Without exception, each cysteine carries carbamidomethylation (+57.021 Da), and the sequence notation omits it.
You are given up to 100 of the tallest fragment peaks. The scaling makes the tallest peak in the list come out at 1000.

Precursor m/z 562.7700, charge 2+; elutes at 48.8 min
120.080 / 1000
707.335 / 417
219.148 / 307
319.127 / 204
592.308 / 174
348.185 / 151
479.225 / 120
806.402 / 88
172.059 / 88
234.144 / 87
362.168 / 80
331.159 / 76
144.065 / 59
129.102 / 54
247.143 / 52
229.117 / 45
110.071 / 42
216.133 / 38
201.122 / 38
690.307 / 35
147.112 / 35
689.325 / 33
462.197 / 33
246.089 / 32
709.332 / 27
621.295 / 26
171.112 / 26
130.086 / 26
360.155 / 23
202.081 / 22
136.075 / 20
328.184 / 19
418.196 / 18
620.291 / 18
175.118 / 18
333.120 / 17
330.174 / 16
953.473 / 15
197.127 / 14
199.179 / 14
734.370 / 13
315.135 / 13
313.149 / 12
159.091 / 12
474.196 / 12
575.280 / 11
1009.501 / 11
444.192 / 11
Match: [Acetyl]-EFVDLMNSK (fairly confident)
Molecular formula: C49H77N11O17S; Calculated mass: 1123.5220 Da; Precursor mass error: +3.1 ppm; Share of listed intensity explained: 92%; Bond coverage: 8 of 8; Source protein: Gamma-butyrobetaine dioxygenase (BBOX1, O75936); Stretches of unproven order: none
Annotation: immonium F (120.080), y1-H2O (129.102), y1-NH3 (130.086), a1 (144.065), y1 (147.112), b1 (172.059), DL-CO internal (201.122), NS internal (202.081), y2-H2O (216.133), FV-CO internal (219.148), DL internal (229.117), y2 (234.144), MN internal (246.089), FV internal (247.143), b2 (319.127), VDL internal (328.184), y3-H2O (330.174), y3-NH3 (331.159), MNS internal (333.120), y3 (348.185), DLM internal (360.155), FVD internal (362.168), b3 (418.196), y4-NH3 (462.197), DLMN internal (474.196), y4 (479.225), y5-NH3 (575.280), y5 (592.308), y6-H2O (689.325), y6-NH3 (690.307), y6 (707.335), y7 (806.402), y8 (953.473)

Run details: The sample comes from Homo sapiens. enzyme=trypsin. The peptide ions were fragmented by HCD.